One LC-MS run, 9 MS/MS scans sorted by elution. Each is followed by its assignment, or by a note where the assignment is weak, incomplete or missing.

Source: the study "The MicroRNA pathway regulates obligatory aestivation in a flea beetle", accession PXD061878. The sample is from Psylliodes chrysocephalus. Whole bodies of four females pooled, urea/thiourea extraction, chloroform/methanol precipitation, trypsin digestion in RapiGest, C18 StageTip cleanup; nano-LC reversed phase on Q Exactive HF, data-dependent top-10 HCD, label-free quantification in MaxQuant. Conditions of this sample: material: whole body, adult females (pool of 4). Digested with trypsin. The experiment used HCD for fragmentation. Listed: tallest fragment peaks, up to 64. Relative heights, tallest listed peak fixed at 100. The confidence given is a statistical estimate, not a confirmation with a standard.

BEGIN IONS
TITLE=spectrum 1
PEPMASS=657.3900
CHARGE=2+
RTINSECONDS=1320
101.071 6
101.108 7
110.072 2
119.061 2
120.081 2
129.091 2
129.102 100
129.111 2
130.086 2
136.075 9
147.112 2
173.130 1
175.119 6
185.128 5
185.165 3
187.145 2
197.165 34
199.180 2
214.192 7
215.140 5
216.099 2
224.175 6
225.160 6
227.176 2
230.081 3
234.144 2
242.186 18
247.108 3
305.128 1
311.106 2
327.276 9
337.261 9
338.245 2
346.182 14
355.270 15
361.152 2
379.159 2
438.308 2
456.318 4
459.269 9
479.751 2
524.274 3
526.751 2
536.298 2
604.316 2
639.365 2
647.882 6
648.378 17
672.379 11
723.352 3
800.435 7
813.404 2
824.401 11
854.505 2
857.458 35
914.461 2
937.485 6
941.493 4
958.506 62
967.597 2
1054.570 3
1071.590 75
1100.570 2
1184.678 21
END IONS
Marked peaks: 175.119: y1 +R; 346.182: y3 +GN; 459.269: y4 +L; 672.379: y6 +NV; 800.435: y7 +Q; 857.458: y8 +G; 958.506: y9 +T; 479.751: y9²⁺; 1071.590: y10 +I; 536.298: y10²⁺; 1184.678: y11 +I; 242.186: b2 +KI; 355.270: b3 +I; 456.318: b4 +T; 854.505: b8; 967.597: b9 +L; 1054.570: y10-NH3; 224.175: b2-H2O; 225.160: b2-NH3; 337.261: b3-H2O; 338.245: b3-NH3; 438.308: b4-H2O; 101.108: a1; 214.192: a2; 327.276: a3; 647.882: p-H2O²⁺; 648.378: p-NH3²⁺; 187.145: int. IT-CO; 199.180: int. II-CO; 215.140: int. IT; 227.176: int. II; 101.071: immonium Q
Leading candidate: KIITGQNVLGNR as its M+1 isotope (very strong, 99%)
Protein's organism: Psylliodes chrysocephalus; Residues the ladder does not order: N7-V8, G10-N11

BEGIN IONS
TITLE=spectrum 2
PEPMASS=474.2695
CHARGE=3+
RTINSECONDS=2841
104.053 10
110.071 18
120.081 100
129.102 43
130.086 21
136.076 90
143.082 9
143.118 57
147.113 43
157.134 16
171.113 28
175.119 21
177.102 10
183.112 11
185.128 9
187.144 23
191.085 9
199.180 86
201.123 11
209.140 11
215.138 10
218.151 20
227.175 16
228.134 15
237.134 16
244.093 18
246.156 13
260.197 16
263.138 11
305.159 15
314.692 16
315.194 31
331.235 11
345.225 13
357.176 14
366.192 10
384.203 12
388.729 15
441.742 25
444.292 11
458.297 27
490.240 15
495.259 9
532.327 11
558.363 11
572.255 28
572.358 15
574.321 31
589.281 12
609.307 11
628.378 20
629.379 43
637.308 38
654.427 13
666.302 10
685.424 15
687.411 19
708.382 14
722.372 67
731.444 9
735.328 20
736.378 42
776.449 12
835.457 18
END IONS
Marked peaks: 147.113: y1 +K; 260.197: y2 +I; 458.297: y4 +PT; 685.424: y6 +IN; 490.240: b3 +(+57.02)-FRE; 637.308: b4 +F; 736.378: b5 +V; 129.102: y1-H2O; 130.086: y1-NH3; 177.102: a1; 708.382: a5; 120.081: immonium F
Leading candidate: (+57.02)-FREFVINPTIK (weak, 60%); else FRE(+57.02)FVINPTIK (very weak, 5%)
These differ only in where the modification sits.

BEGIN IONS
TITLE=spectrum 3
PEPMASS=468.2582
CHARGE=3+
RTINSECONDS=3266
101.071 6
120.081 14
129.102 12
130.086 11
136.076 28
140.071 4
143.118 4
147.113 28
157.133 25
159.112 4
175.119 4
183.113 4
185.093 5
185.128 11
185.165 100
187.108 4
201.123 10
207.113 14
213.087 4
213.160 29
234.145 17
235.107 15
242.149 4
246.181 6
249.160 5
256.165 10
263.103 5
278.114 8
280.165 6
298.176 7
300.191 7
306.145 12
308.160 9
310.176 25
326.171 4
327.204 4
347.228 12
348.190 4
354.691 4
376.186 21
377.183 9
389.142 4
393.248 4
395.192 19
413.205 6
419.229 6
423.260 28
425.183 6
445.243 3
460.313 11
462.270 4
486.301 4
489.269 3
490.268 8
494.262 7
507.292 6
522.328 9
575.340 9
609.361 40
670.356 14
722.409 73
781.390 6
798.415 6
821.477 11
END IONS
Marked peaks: 147.113: y1 +K; 246.181: y2 +V; 393.248: y3 +F; 507.292: y4 +N; 670.356: y5 +Y; 798.415: y6 +Q; 185.128: b2 +AL; 256.165: b3 +A; 419.229: b4 +Y; 490.268: b5 +A; 129.102: y1-H2O; 130.086: y1-NH3; 781.390: y6-NH3; 157.133: a2; 462.270: a5; 306.145: int. AYA; 348.190: int. LAY; 425.183: int. YNF; 101.071: immonium Q; 120.081: immonium F; 136.076: immonium Y
Leading candidate: ALAYALQYNFVK as its M+2 isotope (very strong, 99%)
Protein's organism: Psylliodes chrysocephalus; Residues the ladder does not order: A1-L2

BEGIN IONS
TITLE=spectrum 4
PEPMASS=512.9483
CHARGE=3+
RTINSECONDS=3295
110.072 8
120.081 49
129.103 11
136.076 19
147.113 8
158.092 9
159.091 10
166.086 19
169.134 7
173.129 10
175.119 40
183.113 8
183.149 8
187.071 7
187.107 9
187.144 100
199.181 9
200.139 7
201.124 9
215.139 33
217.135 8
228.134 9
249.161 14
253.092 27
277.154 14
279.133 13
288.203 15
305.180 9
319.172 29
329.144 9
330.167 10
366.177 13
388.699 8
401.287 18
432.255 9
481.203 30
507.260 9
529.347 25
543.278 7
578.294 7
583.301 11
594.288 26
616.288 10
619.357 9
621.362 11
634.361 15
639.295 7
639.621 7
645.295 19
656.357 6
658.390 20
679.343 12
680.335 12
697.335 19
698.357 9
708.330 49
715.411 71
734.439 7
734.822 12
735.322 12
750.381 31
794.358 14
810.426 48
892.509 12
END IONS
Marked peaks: 175.119: y1 +R; 288.203: y2 +I; 401.287: y3 +L; 529.347: y4 +Q; 658.390: y5 +E; 715.411: y6 +G; 253.092: b2 +DH; 366.177: b3 +I; 481.203: b4 +D; 594.288: b5 +L; 708.330: b6 +N; 158.092: y1-NH3; 680.335: a6; 110.072: immonium H
Leading candidate: DHIDLNIGEQLIR as its M+1 isotope (strong, 90%)
Protein's organism: Psylliodes chrysocephalus; Residues the ladder does not order: D1-H2

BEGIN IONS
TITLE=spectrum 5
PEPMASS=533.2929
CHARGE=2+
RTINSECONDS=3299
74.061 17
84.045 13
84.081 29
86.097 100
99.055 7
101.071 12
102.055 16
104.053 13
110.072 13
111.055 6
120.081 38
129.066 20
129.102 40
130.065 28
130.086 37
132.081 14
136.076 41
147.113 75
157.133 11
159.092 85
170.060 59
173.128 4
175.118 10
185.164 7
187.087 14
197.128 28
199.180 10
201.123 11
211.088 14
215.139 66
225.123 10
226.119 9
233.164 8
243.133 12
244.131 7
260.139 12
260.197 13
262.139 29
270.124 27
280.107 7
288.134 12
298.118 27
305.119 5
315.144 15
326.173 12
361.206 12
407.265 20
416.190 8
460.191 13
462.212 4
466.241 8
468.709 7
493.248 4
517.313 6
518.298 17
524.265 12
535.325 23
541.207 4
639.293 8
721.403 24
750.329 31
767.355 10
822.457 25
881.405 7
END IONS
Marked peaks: 147.113: y1 +K; 260.197: y2 +I; 407.265: y3 +F; 535.325: y4 +Q; 721.403: y5 +W; 361.206: y5²⁺; 822.457: y6 +T; 243.133: b2 +EL; 129.102: y1-H2O; 130.086: y1-NH3; 517.313: y4-H2O; 518.298: y4-NH3; 225.123: b2-H2O; 326.173: b3-H2O; 102.055: a1; 215.139: a2; 260.139: int. TW-CO; 270.124: int. TW-H2O; 288.134: int. TW; 315.144: int. WQ; 416.190: int. TWQ; 462.212: int. WQF; 74.061: immonium T; 84.045: immonium E-H2O; 84.081: immonium K-NH3; 86.097: immonium L/I; 101.071: immonium Q; 120.081: immonium F; 159.092: immonium W
Leading candidate: ELTWQFIK as its M+1 isotope (very strong, 99%)
Protein's organism: Psylliodes chrysocephalus; Residues the ladder does not order: E1-L2

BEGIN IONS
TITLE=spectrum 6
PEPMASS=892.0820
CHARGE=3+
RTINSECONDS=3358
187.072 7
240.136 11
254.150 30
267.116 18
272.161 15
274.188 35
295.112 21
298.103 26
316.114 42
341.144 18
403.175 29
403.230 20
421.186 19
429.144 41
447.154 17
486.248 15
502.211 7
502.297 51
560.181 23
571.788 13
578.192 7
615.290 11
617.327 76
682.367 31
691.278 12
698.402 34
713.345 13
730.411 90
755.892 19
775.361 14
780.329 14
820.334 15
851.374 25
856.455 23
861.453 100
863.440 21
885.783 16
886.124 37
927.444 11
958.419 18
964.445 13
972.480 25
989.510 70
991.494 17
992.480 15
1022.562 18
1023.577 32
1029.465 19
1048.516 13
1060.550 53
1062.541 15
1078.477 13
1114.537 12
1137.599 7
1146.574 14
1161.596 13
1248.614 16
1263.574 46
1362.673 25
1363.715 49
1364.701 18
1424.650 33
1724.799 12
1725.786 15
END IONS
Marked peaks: 274.188: y2 +VR; 403.230: y3 +E; 502.297: y4 +V; 617.327: y5 +D; 730.411: y6 +I; 861.453: y7 +M; 989.510: y8 +Q; 1060.550: y9 +A; 1161.596: y10 +T; 1248.614: y11 +S; 1724.799: y15; 991.494: y17²⁺ +EK; 187.072: b2 +EG; 316.114: b3 +E; 447.154: b4 +M; 578.192: b5 +M; 691.278: b6 +L; 820.334: b7 +E; 972.480: y8-NH3; 486.248: y8-H2O²⁺; 1263.574: y22-NH3²⁺; 298.103: b3-H2O; 429.144: b4-H2O; 560.181: b5-H2O
Leading candidate: EGEMMLEKPYSESTAQMIDVEVR as its M+2 isotope (very strong, 99%)
Protein's organism: Psylliodes chrysocephalus; Residues the ladder does not order: E1-G2, P9-E12, V22-R23

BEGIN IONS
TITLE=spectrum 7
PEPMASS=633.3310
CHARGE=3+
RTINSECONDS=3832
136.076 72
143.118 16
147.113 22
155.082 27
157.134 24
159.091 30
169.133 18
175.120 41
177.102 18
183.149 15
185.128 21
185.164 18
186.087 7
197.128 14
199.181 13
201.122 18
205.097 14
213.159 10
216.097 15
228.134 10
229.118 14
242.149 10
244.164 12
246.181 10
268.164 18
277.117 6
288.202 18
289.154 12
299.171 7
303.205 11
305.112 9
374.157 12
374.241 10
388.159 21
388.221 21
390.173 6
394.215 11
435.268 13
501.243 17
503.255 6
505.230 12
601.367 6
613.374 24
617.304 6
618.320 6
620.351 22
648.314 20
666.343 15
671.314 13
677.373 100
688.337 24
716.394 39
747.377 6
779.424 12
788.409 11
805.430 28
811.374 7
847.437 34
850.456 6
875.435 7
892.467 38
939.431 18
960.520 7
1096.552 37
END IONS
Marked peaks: 175.120: y1 +R; 288.202: y2 +L; 435.268: y3 +F; 620.351: y5 +GQ; 677.373: y6 +G; 805.430: y7 +Q; 892.467: y8 +S; 1096.552: y10 +GF; 185.128: b2 +LA; 299.171: b3 +N; 503.255: b5 +GF; 617.304: b6 +N; 688.337: b7 +A; 788.409: y7-NH3; 875.435: y8-NH3; 671.314: b7-NH3; 157.134: a2; 242.149: int. AIG
Leading candidate: LANGFNAIGFSQGGQFLR as its M+1 isotope (very strong, 99%)
Protein's organism: Psylliodes chrysocephalus; Residues the ladder does not order: L1-A2, G4-F5, G9-F10, G14-Q15

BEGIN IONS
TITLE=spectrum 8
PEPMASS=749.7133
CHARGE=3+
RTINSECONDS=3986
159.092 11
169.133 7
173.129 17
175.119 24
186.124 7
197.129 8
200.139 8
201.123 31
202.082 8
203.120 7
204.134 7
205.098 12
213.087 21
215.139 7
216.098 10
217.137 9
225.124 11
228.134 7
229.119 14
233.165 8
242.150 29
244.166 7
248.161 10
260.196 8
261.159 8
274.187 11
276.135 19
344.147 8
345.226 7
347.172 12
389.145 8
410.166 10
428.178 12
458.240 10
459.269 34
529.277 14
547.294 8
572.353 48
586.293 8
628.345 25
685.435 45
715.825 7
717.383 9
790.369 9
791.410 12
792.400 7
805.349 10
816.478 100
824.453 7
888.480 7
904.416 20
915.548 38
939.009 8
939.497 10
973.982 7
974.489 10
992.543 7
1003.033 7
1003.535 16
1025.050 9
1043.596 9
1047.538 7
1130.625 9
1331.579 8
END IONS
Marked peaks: 175.119: y1 +R; 274.187: y2 +V; 345.226: y3 +A; 459.269: y4 +N; 572.353: y5 +I; 685.435: y6 +L; 816.478: y7 +M; 915.548: y8 +V; 1043.596: y9 +Q; 1130.625: y10 +S; 205.098: b2 +FG; 276.135: b3 +A; 347.172: b4 +A; 547.294: b6 +SL; 790.369: b9 +GAD; 904.416: b10 +N; 1331.579: b14; 529.277: b6-H2O; 586.293: b7-H2O; 173.129: int. SL-CO; 200.139: int. QV-CO; 201.123: int. SL; 213.087: int. PD; 216.098: int. SQ; 228.134: int. QV; 242.150: int. LGA; 428.178: int. PDSQ
Leading candidate: FGAASLGADNPDSQVMLINAVR as its M+1 isotope (very strong, 99%)
Protein's organism: Psylliodes chrysocephalus; Residues the ladder does not order: F1-G2, S5-L6, G7-D9, P11-D12

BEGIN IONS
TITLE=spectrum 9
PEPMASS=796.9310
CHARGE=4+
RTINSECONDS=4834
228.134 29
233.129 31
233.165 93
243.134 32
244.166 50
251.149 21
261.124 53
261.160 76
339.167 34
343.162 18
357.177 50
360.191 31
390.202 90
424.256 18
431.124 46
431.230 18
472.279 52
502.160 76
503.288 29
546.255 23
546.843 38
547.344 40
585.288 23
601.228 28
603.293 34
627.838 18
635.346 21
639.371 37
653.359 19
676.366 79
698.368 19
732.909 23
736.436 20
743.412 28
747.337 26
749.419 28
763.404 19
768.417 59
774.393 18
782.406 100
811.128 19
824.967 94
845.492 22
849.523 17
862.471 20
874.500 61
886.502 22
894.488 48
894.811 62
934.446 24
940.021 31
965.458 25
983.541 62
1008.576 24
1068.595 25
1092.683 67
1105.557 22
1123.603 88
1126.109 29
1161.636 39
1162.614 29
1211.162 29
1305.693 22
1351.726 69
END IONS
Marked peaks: 627.838: y11²⁺; 1351.726: y12 +P; 676.366: y12²⁺; 732.909: y13²⁺ +L; 768.417: y14²⁺ +A; 824.967: y15²⁺ +I; 874.500: y16²⁺ +V; 940.021: y17²⁺ +M; 983.541: y18²⁺ +S; 1068.595: y20²⁺ +GL; 1126.109: y21²⁺ +D; 1161.636: y22²⁺ +A; 1211.162: y23²⁺ +V; 894.488: y25³⁺ +PY; 261.160: b2 +FL; 390.202: b3 +E; 503.288: b4 +L; 763.404: b6 +PY; 862.471: b7 +V; 1105.557: b10 +ADG; 1305.693: b12 +LS; 1162.614: b21²⁺; 233.165: a2; 233.129: int. PY-CO; 243.134: int. LE; 261.124: int. PY; 343.162: int. VADG; 357.177: int. ADGL; 360.191: int. PYV; 431.230: int. PYVA; 546.255: int. PYVAD
Leading candidate: FLELPYVADGLSMVIALPHEKEGLTALEK as its M+1 isotope (very strong, 99%)
Protein's organism: Psylliodes chrysocephalus; Residues the ladder does not order: F1-L2, P5-Y6, H19-K21, E22-K29